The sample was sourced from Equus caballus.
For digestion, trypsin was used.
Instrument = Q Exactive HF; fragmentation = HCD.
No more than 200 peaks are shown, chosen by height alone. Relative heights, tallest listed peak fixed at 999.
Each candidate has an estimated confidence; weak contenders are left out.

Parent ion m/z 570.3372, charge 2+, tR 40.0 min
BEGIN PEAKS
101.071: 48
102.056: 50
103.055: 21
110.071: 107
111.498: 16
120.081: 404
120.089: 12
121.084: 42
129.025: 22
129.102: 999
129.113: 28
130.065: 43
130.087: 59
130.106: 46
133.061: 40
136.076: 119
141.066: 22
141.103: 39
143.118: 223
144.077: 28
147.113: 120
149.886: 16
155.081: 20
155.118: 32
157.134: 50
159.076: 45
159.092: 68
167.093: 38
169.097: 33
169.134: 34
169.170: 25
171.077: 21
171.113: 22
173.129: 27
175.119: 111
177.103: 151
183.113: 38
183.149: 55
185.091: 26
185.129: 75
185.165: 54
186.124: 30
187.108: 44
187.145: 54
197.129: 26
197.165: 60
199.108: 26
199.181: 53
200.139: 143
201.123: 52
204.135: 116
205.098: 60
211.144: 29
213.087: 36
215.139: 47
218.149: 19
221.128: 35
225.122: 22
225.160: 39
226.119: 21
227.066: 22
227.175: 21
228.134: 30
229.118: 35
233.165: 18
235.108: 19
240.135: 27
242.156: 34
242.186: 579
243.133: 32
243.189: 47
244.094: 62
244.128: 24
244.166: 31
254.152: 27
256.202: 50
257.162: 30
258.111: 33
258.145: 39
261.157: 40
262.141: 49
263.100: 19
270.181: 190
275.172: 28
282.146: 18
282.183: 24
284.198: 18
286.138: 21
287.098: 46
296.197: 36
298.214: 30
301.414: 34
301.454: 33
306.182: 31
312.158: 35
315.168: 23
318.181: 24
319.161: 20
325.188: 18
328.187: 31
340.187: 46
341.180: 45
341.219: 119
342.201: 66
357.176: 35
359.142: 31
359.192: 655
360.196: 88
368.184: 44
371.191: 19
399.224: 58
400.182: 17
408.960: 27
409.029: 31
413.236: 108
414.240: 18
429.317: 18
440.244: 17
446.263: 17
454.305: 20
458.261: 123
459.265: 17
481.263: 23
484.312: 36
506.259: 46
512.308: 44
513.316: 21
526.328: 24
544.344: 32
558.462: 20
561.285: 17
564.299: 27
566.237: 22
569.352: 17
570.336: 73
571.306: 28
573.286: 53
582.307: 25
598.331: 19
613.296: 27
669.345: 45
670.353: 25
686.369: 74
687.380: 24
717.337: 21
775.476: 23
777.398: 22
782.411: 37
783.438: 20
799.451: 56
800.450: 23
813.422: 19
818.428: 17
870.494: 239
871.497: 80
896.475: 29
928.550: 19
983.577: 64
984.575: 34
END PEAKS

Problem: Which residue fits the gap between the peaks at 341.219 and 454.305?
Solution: Taking the difference yields 113.086, in agreement with leucine or isoleucine (L/I), residue mass 113.084.

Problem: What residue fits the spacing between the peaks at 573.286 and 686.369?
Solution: Delta = 113.083; match: leucine or isoleucine (L/I) (residue mass 113.084).

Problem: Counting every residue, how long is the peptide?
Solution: 10 residues in total.

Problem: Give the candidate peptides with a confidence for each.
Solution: (cam)-VLALLDVPDK
Certainty: 90%

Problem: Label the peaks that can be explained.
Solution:
y1: 147.11
y2: 262.14
y3: 359.19
y4: 458.26
y5: 573.29
y6: 686.37
y7: 799.45
y8: 870.49
y9: 983.58
b2: 270.18
b3: 341.22
b4: 454.31
y1-NH3: 130.09
y2-H2O: 244.13
y3-H2O: 341.18
y6-NH3: 669.35
a1: 129.10
a2: 242.19
p²⁺: 570.34
int LA-CO: 157.13
int VP-CO: 169.13
int PD-CO: 185.09
int LA: 185.13
int VP: 197.13
int LL-CO: 199.18
int LD-CO: 201.12
int PD: 213.09
int LL: 227.18
int LD: 229.12
int LAL: 298.21
int DVP: 312.16
int LDV: 328.19
int LLD: 342.20
int ALLD: 413.24
a2 iso1: 243.19
y3 iso1: 360.20
int ALLD iso1: 414.24
y4 iso1: 459.27
y6-NH3 iso1: 670.35
y7 iso1: 800.45
y8 iso1: 871.50
y9 iso1: 984.58

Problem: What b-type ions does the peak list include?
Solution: b2, b3 and b4.

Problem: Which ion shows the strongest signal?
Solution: m/z 129.102 is assigned as a1, that is, the first residue (V), charge 1+, minus CO.

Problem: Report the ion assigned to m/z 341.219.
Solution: You are looking at b3 at m/z 341.219, which corresponds to the first 3 residues (VLA), charge 1+.